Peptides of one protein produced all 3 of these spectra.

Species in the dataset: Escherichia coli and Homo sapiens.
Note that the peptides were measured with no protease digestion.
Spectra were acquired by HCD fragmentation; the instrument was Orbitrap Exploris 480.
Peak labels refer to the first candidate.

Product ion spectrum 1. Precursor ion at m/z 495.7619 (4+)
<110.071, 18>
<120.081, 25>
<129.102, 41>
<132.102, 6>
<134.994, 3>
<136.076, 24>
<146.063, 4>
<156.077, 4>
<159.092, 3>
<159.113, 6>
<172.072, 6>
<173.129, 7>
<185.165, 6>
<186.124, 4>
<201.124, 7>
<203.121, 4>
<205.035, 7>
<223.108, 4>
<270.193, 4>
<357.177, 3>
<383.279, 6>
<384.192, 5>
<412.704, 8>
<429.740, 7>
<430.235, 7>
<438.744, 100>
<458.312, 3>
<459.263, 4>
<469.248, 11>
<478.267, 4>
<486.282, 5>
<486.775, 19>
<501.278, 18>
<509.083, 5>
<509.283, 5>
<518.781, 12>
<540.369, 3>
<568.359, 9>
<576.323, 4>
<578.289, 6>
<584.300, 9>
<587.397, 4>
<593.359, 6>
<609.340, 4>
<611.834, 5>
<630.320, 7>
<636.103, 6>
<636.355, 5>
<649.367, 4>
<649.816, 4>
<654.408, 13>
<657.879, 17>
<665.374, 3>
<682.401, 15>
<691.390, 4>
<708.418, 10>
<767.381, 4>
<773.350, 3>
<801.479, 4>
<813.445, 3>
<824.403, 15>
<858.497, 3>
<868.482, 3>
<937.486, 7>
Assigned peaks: y4 501.278, y5 +E 630.320, y6 +H 767.381, y6 2+ 384.192, y7 +G 824.403, y7 2+ 412.704, y8 +L 937.486, y8 2+ 469.248, y9 2+ +V 518.781, y10 2+ +M 584.300, y11 2+ +M 649.816, b2 +RL 270.193, b3 +I 383.279, b5 +NA 568.359, b6 +N 682.401, b7 +M 813.445, b6-NH3 665.374, a6 654.408, Imm-H 110.071
Top candidate: RLINANMMVLGHEPRQT
ID confidence: 0.99

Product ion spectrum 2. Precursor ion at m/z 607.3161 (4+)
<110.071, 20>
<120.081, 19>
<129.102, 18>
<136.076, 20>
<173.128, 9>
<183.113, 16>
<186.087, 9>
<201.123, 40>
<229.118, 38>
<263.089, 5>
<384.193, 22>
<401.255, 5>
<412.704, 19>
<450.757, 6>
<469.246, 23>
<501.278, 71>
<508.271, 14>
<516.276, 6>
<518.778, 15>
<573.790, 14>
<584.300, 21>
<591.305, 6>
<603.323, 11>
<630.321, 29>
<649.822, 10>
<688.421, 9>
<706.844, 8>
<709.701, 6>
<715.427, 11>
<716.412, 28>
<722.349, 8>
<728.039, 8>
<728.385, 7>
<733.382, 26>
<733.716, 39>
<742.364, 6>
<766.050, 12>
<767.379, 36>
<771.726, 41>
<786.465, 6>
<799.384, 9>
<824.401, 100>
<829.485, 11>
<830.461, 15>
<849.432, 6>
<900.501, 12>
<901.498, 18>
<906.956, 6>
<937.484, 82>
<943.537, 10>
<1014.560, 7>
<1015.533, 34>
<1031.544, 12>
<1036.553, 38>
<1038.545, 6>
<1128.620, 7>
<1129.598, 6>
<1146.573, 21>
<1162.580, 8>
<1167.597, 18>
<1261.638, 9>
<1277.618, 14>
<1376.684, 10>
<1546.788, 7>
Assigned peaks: y4 501.278, y5 +E 630.321, y6 +H 767.379, y6 2+ 384.193, y7 +G 824.401, y7 2+ 412.704, y8 +L 937.484, y8 2+ 469.246, y9 +V 1036.553, y9 2+ 518.778, y10 +M 1167.597, y10 2+ 584.300, y11 2+ +M 649.822, y12 2+ +N 706.844, y13 2+ +A 742.364, y14 2+ +N 799.384, y18 3+ 709.701, y19 3+ +A 733.382, y20 3+ +D 771.726, b2 +ID 229.118, b5 +AFR 603.323, b6 +L 716.412, b7 +I 829.485, b8 +N 943.537, b10 +AN 1128.620, a2 201.123, NA internal 186.087, MM internal 263.089, Imm-H 110.071, Imm-F 120.081, y19 3+ 13C 733.716
Top candidate: IDAFRLINANMMVLGHEPRQT
ID confidence: 0.99

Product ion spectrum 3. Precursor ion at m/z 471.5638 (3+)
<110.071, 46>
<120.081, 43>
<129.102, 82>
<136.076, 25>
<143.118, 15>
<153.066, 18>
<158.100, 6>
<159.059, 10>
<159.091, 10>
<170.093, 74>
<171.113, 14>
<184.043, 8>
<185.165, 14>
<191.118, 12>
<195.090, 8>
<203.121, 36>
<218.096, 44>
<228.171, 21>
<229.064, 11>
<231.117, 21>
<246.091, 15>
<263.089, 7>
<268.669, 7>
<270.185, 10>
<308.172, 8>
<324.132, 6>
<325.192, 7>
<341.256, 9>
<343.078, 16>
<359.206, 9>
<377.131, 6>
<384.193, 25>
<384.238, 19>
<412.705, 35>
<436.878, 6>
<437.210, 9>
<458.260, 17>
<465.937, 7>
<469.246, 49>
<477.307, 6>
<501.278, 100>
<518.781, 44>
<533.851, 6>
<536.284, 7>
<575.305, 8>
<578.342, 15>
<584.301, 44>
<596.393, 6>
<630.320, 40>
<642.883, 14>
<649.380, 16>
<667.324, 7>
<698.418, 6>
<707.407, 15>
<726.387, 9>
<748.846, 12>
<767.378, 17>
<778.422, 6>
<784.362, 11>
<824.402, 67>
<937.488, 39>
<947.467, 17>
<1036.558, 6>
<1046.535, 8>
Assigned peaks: y4 501.278, y5 +E 630.320, y6 +H 767.378, y6 2+ 384.193, y7 +G 824.402, y7 2+ 412.705, y8 +L 937.488, y8 2+ 469.246, y9 +V 1036.558, y9 2+ 518.781, y10 2+ +M 584.301, b2 +NM 246.091, b3 +M 377.131, b2-NH3 229.064, a2 218.096, LG-CO internal 143.118, LG internal 171.113, MV-CO internal 203.121, MV internal 231.117, MM internal 263.089, LGH internal 308.172, GHE internal 324.132, Imm-H 110.071
Top candidate: NMMVLGHEPRQT
ID confidence: 0.99

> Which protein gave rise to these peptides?
26S proteasome non-ATPase regulatory subunit 14 (PSMD14, O00487, Homo sapiens).

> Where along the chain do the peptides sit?
IDAFRLINANMMVLGHEPRQT (157-177), RLINANMMVLGHEPRQT (161-177), NMMVLGHEPRQT (166-177).

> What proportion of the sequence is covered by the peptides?
21 of 310 residues (7%).